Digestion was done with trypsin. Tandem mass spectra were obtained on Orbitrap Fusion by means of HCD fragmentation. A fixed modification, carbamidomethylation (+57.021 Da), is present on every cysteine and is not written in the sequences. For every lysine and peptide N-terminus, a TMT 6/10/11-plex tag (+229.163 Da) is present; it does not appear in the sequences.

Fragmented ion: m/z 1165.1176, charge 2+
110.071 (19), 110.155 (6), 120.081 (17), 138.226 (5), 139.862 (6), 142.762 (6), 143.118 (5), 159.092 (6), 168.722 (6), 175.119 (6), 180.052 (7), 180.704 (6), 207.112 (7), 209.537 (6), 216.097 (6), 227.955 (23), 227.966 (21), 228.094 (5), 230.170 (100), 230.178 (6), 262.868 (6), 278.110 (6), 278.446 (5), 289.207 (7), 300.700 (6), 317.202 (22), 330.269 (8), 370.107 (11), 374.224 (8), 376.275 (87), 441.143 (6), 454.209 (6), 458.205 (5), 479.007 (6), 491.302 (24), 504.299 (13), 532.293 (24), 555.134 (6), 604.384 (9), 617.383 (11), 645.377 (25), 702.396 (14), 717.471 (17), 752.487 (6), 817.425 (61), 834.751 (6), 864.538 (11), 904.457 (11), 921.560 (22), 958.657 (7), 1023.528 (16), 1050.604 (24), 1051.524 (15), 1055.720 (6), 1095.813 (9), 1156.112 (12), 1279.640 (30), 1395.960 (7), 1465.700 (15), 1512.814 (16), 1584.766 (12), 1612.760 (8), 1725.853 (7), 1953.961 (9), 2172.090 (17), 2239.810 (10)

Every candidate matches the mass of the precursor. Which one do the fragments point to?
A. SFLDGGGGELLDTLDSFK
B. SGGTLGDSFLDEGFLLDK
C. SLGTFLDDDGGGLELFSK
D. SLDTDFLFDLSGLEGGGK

(B)
Number of matched b and y ions: 3 for A, 21 for B, 3 for C and 3 for D.

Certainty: 0.99
Peaks accounted for:
* 120.081 = imm F
* 216.097 = GGT internal
* 230.170 = intact tag
* 289.207 = a(1)
* 317.202 = b(1)
* 374.224 = b(2)
* 376.275 = y(1)
* 491.302 = y(2)
* 504.299 = a(4)
* 532.293 = b(4)
* 604.384 = y(3)
* 617.383 = a(5)
* 645.377 = b(5)
* 702.396 = b(6)
* 717.471 = y(4)
* 817.425 = b(7)
* 864.538 = y(5)
* 904.457 = b(8)
* 921.560 = y(6)
* 1023.528 = a(9)
* 1050.604 = y(7)
* 1051.524 = b(9)
* 1156.112 = p-H2O++
* 1279.640 = b(11)
* 1465.700 = b(13)
* 1512.814 = y(11)
* 1584.766 = a(14)
* 1612.760 = b(14)
* 1725.853 = b(15)
* 1953.961 = b(17)